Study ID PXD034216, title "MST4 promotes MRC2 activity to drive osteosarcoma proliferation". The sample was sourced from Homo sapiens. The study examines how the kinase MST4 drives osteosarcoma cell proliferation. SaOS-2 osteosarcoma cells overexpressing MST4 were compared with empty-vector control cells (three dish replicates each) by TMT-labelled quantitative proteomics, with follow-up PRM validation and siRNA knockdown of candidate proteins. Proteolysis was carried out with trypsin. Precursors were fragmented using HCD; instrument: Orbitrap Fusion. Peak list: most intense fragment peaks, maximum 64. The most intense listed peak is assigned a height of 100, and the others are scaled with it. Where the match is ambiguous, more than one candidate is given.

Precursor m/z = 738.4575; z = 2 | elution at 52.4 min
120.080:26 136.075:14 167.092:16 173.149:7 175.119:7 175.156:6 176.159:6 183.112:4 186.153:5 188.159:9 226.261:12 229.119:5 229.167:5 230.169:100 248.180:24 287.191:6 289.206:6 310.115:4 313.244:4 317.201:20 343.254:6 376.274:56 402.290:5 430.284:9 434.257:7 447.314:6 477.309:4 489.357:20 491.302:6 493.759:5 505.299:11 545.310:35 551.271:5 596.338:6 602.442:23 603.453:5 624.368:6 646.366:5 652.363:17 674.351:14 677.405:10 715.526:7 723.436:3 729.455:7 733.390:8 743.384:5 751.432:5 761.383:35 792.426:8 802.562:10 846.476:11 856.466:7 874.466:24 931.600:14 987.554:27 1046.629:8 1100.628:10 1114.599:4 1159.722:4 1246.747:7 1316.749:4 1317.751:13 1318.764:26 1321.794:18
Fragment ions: 376.27 y1, 489.36 y2, 602.44 y3, 715.53 y4, 802.56 y5, 931.60 y6, 1046.63 y7, 317.20 b1, 430.28 b2, 545.31 b3, 674.35 b4, 761.38 b5, 874.47 b6, 987.55 b7, 1100.63 b8, 856.47 b6-H2O, 289.21 a1, 402.29 a2, 733.39 a5, 846.48 a6, 729.46 precursor-H2O++, 229.12 internal LD, 230.17 intact tag
Ranking: {"(tmt)-SLDESILLK(tmt)": "99%"}
Modifications: a TMT 6/10/11-plex tag on the N-terminus and a TMT 6/10/11-plex tag on K9; Monoisotopic mass: 1474.9012 Da; Intensity explained: 57%; Bonds covered: 8 of 8; Source protein: Hexokinase-2 (HK2, P52789); Protein positions: 610-618; Observed mass: 1474.900 Da; Cleavage: one end was not made by the enzyme